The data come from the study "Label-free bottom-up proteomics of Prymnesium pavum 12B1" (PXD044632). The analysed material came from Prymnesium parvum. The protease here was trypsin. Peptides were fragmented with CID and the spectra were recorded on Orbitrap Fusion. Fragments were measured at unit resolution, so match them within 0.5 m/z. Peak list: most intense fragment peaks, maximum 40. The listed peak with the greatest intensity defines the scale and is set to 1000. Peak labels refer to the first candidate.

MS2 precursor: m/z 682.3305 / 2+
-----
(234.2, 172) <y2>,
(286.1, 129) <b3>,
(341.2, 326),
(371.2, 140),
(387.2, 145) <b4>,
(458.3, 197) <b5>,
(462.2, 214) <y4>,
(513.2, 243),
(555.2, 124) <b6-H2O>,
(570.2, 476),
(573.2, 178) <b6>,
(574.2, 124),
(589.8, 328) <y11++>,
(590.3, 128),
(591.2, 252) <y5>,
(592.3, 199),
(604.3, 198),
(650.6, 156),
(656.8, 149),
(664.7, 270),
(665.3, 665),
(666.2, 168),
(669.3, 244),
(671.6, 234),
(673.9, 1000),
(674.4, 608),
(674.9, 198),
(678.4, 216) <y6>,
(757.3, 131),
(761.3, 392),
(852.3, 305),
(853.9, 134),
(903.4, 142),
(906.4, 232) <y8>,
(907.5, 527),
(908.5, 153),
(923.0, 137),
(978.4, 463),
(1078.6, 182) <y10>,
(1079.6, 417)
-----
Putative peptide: GEVTADLSEDLSK
Conf.: 0.99
Mods: none
Theoretical neutral mass: 1362.6515 Da
Mass error: -3.7 ppm
Bonds covered: 9 of 12
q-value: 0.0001
Taxon: Prymnesium parvum
Precursor neutral mass: 1362.646 Da